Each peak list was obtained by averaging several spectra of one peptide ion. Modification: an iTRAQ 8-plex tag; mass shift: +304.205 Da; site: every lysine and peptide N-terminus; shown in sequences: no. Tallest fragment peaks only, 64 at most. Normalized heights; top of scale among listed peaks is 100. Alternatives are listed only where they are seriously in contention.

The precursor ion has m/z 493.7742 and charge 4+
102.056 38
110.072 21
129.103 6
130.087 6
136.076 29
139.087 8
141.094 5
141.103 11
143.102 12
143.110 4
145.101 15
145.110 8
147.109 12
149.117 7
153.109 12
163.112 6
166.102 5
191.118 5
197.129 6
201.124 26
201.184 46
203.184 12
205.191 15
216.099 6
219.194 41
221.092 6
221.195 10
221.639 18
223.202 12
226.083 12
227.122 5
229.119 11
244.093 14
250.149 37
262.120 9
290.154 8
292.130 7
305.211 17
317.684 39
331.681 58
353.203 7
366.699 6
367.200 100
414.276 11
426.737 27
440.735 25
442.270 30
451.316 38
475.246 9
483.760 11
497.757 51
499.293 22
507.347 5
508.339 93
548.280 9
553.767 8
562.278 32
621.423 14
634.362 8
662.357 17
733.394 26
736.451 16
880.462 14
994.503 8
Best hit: HGYAFNELDLGK, probability 99%
PTMs: only the fixed ones
Calculated monoisotopic mass: 1971.0675 Da
Share of listed intensity explained: 68%
Cleavages seen: 11 of 11
Species: Escherichia coli
Fragment matches:
- 102.056: E immonium
- 110.072: H immonium
- 136.076: Y immonium
- 201.124: LD-CO internal
- 216.099: NE-CO internal
- 221.092: GY internal
- 221.639: b1²⁺
- 226.083: NE-H2O internal
- 229.119: LD internal
- 244.093: NE internal
- 250.149: b2²⁺
- 262.120: FN internal
- 292.130: GYA internal
- 305.211: intact tag
- 331.681: b3²⁺
- 367.200: b4²⁺
- 414.276: a1
- 440.735: b5²⁺
- 442.270: b1
- 451.316: y1
- 497.757: b6²⁺
- 499.293: b2
- 508.339: y2
- 553.767: b7-NH3²⁺
- 562.278: b7²⁺
- 621.423: y3
- 634.362: a3
- 662.357: b3
- 733.394: b4
- 736.451: y4
- 880.462: b5
- 994.503: b6

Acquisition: Sample source (organism): Escherichia coli. The spectra were recorded with HCD fragmentation.